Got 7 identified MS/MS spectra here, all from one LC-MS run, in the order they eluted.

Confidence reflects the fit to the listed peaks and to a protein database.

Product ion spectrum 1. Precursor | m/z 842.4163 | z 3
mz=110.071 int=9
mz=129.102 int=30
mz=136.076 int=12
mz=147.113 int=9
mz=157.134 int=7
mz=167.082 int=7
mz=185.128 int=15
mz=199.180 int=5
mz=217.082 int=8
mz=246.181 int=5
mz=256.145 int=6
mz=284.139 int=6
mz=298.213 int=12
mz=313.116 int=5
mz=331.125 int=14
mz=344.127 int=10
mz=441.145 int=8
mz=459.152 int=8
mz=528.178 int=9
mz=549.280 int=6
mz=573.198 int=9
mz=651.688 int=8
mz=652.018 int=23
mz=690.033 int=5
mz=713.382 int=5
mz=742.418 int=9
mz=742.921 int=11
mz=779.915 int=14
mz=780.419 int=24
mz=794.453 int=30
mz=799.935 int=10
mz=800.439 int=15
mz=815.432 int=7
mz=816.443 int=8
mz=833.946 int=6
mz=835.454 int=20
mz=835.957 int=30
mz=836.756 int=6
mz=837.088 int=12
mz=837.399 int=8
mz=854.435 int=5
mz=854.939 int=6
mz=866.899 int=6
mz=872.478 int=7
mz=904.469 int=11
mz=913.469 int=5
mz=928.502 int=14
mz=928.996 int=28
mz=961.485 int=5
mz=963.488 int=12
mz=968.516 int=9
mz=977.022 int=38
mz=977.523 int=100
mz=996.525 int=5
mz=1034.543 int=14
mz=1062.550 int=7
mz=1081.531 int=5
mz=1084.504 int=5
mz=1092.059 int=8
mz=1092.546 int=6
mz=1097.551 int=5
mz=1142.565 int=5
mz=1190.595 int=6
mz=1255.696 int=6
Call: [Gln->pyro-Glu]-QMTDNPWADIERKYPINSHVK, 99%
Modified residues: cyclisation to pyroglutamate on the N-terminus
Calculated mass: 2524.2169 Da
Cleavages seen: 10 of 20
Order taken from the database: Q1-T3, I10-Y14, P15-H19
Annotation: 977.022 y16++, 835.957 y14++ iso1, 129.102 y1-H2O+, 794.453 y7+, 928.996 y15++ iso1, 835.454 y14++, 800.439 y13++ iso1, 928.502 y15++, 331.125 int(TDN), 136.076 imm(Y), 742.921 y12++ iso1, 799.935 y13++, 344.127 b3+, 968.516 y16-NH3++, 573.198 b5+, 110.071 imm(H), 742.418 y12++, 147.113 y1+, 441.145 b4-H2O+, 459.152 b4+, 549.280 int(PINSH), 246.181 y2+, 313.116 int(TDN-H2O)

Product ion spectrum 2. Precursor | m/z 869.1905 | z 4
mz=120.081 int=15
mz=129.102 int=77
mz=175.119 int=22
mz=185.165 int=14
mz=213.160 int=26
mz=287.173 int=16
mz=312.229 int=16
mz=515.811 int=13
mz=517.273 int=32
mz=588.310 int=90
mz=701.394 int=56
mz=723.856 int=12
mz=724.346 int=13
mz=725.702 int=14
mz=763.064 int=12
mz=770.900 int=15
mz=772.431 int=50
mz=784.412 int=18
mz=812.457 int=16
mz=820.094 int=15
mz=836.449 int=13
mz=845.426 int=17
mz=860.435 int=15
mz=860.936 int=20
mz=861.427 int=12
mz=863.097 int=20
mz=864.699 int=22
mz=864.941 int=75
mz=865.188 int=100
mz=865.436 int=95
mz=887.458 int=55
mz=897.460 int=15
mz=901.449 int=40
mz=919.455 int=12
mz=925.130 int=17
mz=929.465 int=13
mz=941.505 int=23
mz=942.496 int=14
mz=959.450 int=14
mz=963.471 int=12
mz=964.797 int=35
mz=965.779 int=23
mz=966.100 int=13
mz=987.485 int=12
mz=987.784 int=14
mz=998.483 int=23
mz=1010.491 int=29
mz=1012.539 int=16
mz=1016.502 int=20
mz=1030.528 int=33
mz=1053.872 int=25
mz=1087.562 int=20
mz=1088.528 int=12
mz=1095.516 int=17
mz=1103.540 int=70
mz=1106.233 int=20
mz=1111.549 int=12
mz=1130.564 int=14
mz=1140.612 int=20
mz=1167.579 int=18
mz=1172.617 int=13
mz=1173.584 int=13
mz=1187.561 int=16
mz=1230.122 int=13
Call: GTGVAKNLAEAQKWYERAAELGNEDALANVER, 99%
Modified residues: none
Calculated mass: 3472.7335 Da
Cleavages seen: 18 of 31
Order taken from the database: G1-V4, A5-K6, N7-A9, Y15-E20, N29-E31
Annotation: 865.188 p-NH3++++ iso1, 865.436 b16-NH3++, 588.310 y5+, 864.941 p-NH3++++, 1103.540 y19++, 701.394 y6+, 887.458 y8+, 772.431 y7+, 901.449 b25+++, 517.273 y4+, 1010.491 y18++, 1053.872 y28+++, 998.483 y9-H2O+, 941.505 b10+, 864.699 p-H2O++++, 175.119 y1+, 1016.502 y9+, 1140.612 b12+, 863.097 b24+++, 1087.562 b20++, 1167.579 y20++, 925.130 b26+++, 1187.561 y11+, 1012.539 b11+, 812.457 b9+, 820.094 b23+++, 1130.564 y10+, 1172.617 b22++, 987.485 y26+++, 763.064 b21+++

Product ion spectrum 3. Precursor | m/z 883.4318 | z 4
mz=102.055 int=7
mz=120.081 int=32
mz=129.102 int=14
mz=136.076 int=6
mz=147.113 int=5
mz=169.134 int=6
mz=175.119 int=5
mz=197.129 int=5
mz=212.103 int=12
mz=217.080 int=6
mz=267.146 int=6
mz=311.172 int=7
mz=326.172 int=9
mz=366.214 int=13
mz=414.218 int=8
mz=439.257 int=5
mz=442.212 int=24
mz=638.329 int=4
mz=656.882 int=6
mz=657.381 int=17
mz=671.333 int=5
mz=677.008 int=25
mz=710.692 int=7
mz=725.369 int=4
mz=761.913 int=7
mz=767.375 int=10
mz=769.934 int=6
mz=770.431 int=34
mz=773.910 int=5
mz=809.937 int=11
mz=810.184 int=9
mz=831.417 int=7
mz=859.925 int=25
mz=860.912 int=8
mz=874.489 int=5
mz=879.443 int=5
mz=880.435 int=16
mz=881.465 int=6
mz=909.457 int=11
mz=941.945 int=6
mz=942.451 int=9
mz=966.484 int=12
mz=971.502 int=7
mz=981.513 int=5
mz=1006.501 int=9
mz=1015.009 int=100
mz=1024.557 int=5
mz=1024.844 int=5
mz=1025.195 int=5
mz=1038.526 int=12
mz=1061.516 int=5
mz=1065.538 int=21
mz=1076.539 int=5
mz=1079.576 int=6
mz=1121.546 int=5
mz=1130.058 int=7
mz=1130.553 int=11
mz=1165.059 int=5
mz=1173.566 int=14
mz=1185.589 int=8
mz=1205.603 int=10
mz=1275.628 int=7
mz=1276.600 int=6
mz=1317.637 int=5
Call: VGPGMPVEITGFSETPNVGDELVEMENERAAKK, 99%
Modified residues: none
Calculated mass: 3529.7069 Da
Cleavages seen: 18 of 32
Order taken from the database: V1-G4, P6-V7, I9-T10, E21-V23, M25-K32
Annotation: 1015.009 y18++, 120.081 imm(F), 677.008 y18+++, 859.925 y15++, 442.212 b5+, 1065.538 y19++, 1173.566 y21++, 129.102 a2+, 212.103 int(PN), 966.484 y17++, 1038.526 b11+, 1130.553 y20++ iso1, 909.457 y16++, 767.375 b8+, 1205.603 y10+, 1006.501 y18-NH3++, 326.172 int(PVE), 1185.589 b12+, 414.218 a5+, 710.692 y19+++, 311.172 b4+, 1130.058 y20++, 1275.628 y23++, 102.055 imm(E), 831.417 y14++, 169.134 int(PV-CO), 217.080 int(SE), 147.113 y1+, 1121.546 y20-NH3++, 1317.637 y24-NH3++, 439.257 int(PVEI), 981.513 b10+, 1076.539 y9+, 1165.059 y21-NH3++, 773.910 y13++, 197.129 int(PV), 638.329 b7+

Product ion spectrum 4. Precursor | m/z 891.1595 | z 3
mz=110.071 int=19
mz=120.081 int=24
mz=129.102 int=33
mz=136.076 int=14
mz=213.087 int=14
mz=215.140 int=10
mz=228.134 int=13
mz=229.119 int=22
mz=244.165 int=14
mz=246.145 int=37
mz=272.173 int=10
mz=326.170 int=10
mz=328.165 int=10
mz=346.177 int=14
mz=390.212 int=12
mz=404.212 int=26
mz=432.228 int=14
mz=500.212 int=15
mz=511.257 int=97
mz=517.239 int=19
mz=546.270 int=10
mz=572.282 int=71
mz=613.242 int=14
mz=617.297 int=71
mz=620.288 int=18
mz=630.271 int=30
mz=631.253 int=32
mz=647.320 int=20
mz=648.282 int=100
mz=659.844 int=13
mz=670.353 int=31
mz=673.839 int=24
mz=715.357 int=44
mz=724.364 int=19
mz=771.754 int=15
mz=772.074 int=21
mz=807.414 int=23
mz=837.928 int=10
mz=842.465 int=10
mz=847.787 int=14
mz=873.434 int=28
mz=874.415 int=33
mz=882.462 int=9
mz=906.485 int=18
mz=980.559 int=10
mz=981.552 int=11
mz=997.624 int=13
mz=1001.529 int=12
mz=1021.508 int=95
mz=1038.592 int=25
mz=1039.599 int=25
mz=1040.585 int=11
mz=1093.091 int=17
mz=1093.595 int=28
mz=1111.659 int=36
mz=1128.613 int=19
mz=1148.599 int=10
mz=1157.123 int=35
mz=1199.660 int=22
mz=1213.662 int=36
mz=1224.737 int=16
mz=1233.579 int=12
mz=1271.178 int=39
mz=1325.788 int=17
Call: GVERIDHVDPDITLNGLRIAAGLNL, 99%
Modified residues: none
Calculated mass: 2670.4453 Da
Cleavages seen: 13 of 24
Order taken from the database: G1-D6, P10-D11, G16-A20, N24-L25
Annotation: 511.257 b9++, 1021.508 b9+, 617.297 b11++, 715.357 b13-H2O++, 246.145 y2+, 1213.662 b23++, 1111.659 y11+, 1157.123 b22++, 129.102 a2+, 670.353 b6+, 1093.595 b20++ iso1, 404.212 b7++, 673.839 b12++, 807.414 b7+, 229.119 y2-NH3+, 724.364 b13++, 110.071 imm(H), 1128.613 b21++, 906.485 b8+, 1093.091 b20++, 1325.788 y13+, 1224.737 y12+, 213.087 int(DP), 997.624 y10+, 228.134 y2-H2O+, 1233.579 b11+, 837.928 b15++, 215.140 int(IT), 326.170 int(PDI), 1148.599 b22-NH3++

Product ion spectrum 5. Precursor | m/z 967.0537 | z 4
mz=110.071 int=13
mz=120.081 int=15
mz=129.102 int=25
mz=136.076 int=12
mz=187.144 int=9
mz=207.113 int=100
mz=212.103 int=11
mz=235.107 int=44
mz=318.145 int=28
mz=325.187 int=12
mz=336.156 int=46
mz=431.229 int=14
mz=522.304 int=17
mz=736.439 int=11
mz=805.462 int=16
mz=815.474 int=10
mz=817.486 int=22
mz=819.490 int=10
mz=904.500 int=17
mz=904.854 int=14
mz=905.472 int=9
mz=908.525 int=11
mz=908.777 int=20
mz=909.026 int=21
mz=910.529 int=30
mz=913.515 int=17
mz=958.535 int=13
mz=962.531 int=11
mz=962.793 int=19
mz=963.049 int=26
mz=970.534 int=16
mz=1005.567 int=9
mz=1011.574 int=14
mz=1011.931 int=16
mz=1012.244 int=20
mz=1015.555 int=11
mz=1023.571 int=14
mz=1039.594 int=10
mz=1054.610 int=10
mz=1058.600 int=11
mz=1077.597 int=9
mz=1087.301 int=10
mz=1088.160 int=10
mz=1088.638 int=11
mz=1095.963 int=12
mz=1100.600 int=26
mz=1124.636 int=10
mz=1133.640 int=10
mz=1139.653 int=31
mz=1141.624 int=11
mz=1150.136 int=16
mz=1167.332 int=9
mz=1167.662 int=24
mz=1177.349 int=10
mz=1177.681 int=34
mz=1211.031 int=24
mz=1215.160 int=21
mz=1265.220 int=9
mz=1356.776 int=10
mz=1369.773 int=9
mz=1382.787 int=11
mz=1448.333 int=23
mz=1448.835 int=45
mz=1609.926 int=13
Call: SFTIGTLLHPSPASPIANKLWPERPIQQLKELGIL, 90%
Modified residues: none
Calculated mass: 3864.1666 Da
Cleavages seen: 9 of 34
Order taken from the database: S1-F2, G5-L8, P10-S14, P15-L20, P22-P25, I26-L35
Annotation: 207.113 a2+, 336.156 b3+, 1448.835 y26++ iso1, 235.107 b2+, 1177.681 y32+++ iso1, 1139.653 y31+++, 910.529 y15++, 318.145 b3-H2O+, 963.049 p-NH3++++ iso1, 1211.031 y33+++, 1448.333 y26++, 817.486 y14++, 909.026 y33++++ iso2, 908.777 y33++++ iso1, 962.793 p-NH3++++, 904.500 b25+++, 970.534 b9+, 120.081 imm(F), 431.229 b4-H2O+, 1011.574 y27+++, 1023.571 b20++, 110.071 imm(H), 908.525 y33++++, 819.490 y21+++, 815.474 b8-H2O+, 1177.349 y32+++

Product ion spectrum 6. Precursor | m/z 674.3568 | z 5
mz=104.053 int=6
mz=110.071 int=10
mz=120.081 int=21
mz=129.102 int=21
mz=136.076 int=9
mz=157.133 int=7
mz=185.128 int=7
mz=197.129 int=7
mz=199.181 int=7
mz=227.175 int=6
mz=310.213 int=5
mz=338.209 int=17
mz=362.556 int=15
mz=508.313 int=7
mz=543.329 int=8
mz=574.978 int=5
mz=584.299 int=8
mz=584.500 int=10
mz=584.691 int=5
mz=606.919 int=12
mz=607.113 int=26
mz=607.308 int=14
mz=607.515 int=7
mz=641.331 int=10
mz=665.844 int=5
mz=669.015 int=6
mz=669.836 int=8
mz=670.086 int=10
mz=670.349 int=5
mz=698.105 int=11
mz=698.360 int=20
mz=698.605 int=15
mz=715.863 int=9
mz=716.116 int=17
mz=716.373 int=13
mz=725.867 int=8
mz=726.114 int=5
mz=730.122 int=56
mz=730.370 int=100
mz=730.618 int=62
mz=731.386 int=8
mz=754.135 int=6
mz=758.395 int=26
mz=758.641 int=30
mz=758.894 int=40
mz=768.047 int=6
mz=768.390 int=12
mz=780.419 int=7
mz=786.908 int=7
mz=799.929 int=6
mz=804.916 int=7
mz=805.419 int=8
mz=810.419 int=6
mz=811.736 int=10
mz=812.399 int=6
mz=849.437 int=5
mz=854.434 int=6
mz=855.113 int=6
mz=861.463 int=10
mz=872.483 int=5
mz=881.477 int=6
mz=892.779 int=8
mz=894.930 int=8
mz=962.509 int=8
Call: [Gln->pyro-Glu]-QIILGAIDKMWQEHLYNMDSLREGVRLR, 90%
Modified residues: cyclisation to pyroglutamate on the N-terminus
Calculated mass: 3366.7329 Da
Cleavages seen: 9 of 27
Order taken from the database: Q1-I3, L4-G5, A6-I7, W11-H14, Y16-D19, S20-R28
Annotation: 338.209 b3+, 362.556 y9+++, 110.071 imm(H), 861.463 y14++, 811.736 y19+++, 136.076 imm(Y), 805.419 y13++ iso1, 543.329 y9++, 892.779 y21+++, 804.916 y13++, 197.129 a2+, 508.313 b5+, 104.053 imm(M), 854.434 y20+++, 768.047 y18+++, 310.213 a3+

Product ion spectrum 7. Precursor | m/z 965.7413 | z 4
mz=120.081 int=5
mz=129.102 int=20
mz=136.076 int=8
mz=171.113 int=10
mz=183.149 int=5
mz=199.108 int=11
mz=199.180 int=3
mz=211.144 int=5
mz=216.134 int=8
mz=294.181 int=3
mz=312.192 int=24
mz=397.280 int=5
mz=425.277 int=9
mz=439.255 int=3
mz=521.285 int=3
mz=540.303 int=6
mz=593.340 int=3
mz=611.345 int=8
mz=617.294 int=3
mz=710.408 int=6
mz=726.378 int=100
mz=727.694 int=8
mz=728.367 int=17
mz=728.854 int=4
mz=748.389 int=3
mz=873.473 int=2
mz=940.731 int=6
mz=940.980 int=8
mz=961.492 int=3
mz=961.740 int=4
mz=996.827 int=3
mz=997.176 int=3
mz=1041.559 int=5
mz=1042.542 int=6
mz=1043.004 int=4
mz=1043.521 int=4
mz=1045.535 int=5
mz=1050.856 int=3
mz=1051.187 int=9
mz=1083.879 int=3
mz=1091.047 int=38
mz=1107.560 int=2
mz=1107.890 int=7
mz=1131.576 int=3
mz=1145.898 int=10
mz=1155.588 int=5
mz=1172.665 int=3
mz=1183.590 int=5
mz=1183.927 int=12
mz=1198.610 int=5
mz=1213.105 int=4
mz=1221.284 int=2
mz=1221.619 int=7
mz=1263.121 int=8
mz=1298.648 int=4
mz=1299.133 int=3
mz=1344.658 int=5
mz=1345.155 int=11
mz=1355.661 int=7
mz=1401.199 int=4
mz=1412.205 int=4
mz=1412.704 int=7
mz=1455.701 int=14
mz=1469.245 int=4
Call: TPLIDAVYSVLYESKPPMEALAELMTRDPRPELD, 90%
Modified residues: none
Calculated mass: 3858.9424 Da
Cleavages seen: 13 of 33
Order taken from the database: T1-P2, S9-V10, S14-K15, P16-D28, P29-D34
Annotation: 726.378 y6+, 1091.047 y19++, 312.192 b3+, 1183.927 y31+++ iso1, 1345.155 y23++ iso1, 199.108 b2+, 171.113 a2+, 1145.898 y30+++, 425.277 b4+, 1051.187 y27+++ iso1, 216.134 int(SK), 1263.121 y22++, 611.345 b6+, 136.076 imm(Y), 727.694 y19+++, 1221.619 y32+++ iso1, 1107.890 y29+++ iso1, 540.303 b5+, 710.408 b7+, 1344.658 y23++, 211.144 int(PL), 1198.610 y21++, 1183.590 y31+++, 397.280 a4+, 1045.535 b28+++, 1041.559 b10-H2O+, 183.149 int(PL-CO), 1401.199 y24++, 961.740 p-NH3++++ iso1, 1050.856 y27+++, 593.340 int(PRPEL), 439.255 int(PLID), 1172.665 b11+, 961.492 p-NH3++++, 294.181 b3-H2O+, 1083.879 y28+++, 1221.284 y32+++, 873.473 b8+, 1107.560 y29+++

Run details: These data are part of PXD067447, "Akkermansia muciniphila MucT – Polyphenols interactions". Organism of origin: Akkermansia muciniphila ATCC BAA-835. Conditions of this sample: strain: MucT (ATCC BAA-835); material: cells; medium: basal medium; treatment: vehicle control; time: 21 h. Digestion was done with trypsin. Peptides were fragmented with HCD and the spectra were recorded on Orbitrap Exploris 480.